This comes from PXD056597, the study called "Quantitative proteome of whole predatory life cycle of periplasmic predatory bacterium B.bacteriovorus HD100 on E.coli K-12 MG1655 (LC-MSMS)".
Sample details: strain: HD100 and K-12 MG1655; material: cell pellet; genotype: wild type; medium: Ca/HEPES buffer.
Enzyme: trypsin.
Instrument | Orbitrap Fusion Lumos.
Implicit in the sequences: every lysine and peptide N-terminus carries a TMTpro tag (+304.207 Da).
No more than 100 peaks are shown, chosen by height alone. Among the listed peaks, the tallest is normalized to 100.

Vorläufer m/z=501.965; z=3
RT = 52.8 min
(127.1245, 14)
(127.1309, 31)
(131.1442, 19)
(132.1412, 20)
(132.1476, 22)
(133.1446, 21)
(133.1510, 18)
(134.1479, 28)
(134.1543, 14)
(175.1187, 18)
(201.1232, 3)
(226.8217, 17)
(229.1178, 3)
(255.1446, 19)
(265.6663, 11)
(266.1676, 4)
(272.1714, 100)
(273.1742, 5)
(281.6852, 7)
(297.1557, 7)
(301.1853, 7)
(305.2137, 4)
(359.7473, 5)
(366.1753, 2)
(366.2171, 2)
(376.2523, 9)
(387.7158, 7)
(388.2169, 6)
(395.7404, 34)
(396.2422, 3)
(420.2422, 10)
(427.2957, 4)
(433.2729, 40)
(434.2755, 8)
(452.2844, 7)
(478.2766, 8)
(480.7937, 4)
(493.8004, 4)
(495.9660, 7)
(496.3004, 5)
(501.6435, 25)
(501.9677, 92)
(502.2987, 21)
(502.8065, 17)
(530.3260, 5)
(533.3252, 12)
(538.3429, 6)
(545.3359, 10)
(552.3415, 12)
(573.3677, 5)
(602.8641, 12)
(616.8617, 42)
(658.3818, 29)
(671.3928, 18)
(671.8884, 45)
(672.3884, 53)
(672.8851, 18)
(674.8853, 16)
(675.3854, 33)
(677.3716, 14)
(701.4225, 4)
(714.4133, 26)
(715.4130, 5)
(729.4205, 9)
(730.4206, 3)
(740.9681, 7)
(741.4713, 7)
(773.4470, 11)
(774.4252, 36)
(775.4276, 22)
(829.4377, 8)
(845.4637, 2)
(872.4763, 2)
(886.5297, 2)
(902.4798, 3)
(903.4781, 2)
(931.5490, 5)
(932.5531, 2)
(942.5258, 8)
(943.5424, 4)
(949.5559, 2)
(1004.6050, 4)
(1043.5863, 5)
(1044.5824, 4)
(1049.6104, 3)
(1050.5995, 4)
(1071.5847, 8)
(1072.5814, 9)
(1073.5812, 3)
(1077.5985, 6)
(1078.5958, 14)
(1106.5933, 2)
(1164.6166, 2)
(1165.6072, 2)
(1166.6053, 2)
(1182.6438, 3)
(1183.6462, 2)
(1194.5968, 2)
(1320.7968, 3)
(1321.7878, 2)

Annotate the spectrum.
175.1187 = y1 +R, 272.1714 = y2 +P, 714.4133 = y6, 829.4377 = y7 +D, 942.5258 = y8 +I, 281.6852 = b2^2 +TR, 395.7404 = b4^2 +ID, 452.2844 = b5^2 +L, 1004.6050 = b6 +T, 552.3415 = b7^2 +V, 616.8617 = b8^2 +E, 255.1446 = y2-17, 545.3359 = b2-17, 773.4470 = b4-17, 886.5297 = b5-17, 493.8004 = b6-18^2, 495.9660 = p-18^3, 501.9677 = p^3, 305.2137 = intact tag, 127.1245 = reporter, 127.1309 = reporter, 131.1442 = reporter, 132.1412 = reporter, 132.1476 = reporter, 133.1446 = reporter, 133.1510 = reporter, 134.1479 = reporter, 134.1543 = reporter, 273.1742 = y2 M+1, 396.2422 = b4^2 M+1, 496.3004 = p-18^3 M+1, 502.2987 = p^3 M+1, 715.4130 = y6 M+1

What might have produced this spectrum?
- TRIDLTVEPR (99%)

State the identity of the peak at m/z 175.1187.
At m/z 175.1187 the ion is y1, which denotes the last residue (R), charge 1+.

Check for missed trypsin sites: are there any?
Yes, 1; the enzyme did not cut after R2.

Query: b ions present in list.
b2, b4, b5, b6, b7 and b8.

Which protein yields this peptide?
Large ribosomal subunit protein bL25 (rplY, Q6MJR4), residues 3 to 12.